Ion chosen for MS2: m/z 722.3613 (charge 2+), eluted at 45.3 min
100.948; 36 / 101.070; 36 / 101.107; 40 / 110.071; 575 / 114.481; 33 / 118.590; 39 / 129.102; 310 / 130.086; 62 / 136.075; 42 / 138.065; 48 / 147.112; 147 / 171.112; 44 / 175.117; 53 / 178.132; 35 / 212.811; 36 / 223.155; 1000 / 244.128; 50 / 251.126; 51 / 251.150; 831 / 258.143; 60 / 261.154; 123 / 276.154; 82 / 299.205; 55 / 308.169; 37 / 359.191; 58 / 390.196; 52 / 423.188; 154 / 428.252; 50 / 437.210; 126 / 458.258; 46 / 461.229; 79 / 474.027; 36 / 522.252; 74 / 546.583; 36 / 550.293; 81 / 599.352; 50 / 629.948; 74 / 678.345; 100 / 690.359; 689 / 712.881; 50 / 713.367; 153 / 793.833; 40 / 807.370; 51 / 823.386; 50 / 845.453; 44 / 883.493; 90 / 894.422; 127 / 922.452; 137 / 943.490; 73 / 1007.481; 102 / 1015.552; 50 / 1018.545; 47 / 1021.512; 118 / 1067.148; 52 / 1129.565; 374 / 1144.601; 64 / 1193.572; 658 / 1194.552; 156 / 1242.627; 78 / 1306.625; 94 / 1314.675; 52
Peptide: HIGELSEGVVM(ox)EK (prob. 99%)
PTMs: oxidation on M11; Elemental formula: C61H102N16O22S; Calculated monoisotopic mass: 1442.7075 Da; Precursor mass error: +0.4 ppm; Stretches of unproven order: H1-I2, S6-E7
Peaks accounted for: 101.107: immonium K, 110.071: immonium H, 129.102: y1-H2O, 130.086: y1-NH3, 147.112: y1, 171.112: internal IG, 223.155: a2, 251.150: b2, 258.143: y2-H2O, 276.154: y2, 308.169: b3, 359.191: y3-CH4SO, 423.188: y3, 437.210: b4, 458.258: y4-CH4SO, 522.252: y4, 550.293: b5, 678.345: y6, 690.359: precursor-CH4SO^2, 823.386: b8, 894.422: y8, 922.452: b9, 1021.512: b10, 1129.565: y11-CH4SO, 1193.572: y11

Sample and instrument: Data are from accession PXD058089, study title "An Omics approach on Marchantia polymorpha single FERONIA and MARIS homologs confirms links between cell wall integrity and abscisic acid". Sample from Marchantia polymorpha. Recorded for this sample: run type: fraction series; material: thallus with rhizoids; pooled conditions: Tak-1, Tak-2, Mpfer-1, Mpmri-1; extract: strong cation exchange fractionation; fraction: SCX fraction 7. Digested with trypsin. How were the spectra acquired? On Q Exactive Plus, using HCD.